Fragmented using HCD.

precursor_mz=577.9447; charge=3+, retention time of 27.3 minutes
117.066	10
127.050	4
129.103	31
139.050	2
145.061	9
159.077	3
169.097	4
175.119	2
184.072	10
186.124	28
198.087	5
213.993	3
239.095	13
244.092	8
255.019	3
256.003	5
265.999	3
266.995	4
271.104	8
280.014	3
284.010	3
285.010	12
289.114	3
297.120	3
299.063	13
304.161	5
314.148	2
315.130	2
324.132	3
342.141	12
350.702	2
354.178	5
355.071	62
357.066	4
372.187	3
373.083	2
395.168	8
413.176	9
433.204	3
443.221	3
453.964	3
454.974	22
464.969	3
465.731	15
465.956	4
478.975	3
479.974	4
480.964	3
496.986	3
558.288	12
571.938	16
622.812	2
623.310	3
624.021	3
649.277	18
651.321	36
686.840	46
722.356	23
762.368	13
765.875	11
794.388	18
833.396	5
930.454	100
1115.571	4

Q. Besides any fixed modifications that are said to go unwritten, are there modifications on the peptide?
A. No modifications to list.

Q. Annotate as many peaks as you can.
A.
y1 175.119
y2 304.161
y3 433.204
y5 649.277
y6 762.368
y7 833.396
y8 930.454
y8++ 465.731
y10 1115.571
y10++ 558.288
y11++ 622.812
y12++ 651.321
y13++ 686.840
y14++ 722.356
y15++ 765.875
y16++ 794.388
b2 145.061
b4 289.114
b2-H2O 127.050
b3-H2O 184.072
b4-H2O 271.104
b5-H2O 342.141
b6-H2O 413.176
a2 117.066
prec-H2O+++ 571.938
int SA 159.077
int PA 169.097
int GK 186.124
int GEG 244.092
int AGEG 315.130
int GEGK 372.187
y11++ isotope 623.310

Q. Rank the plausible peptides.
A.
- GSGSAAGEGKPALSEEER | 0.99

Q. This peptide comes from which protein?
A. UBX domain-containing protein 1 (UBXN1, Q04323), residues 74 to 91.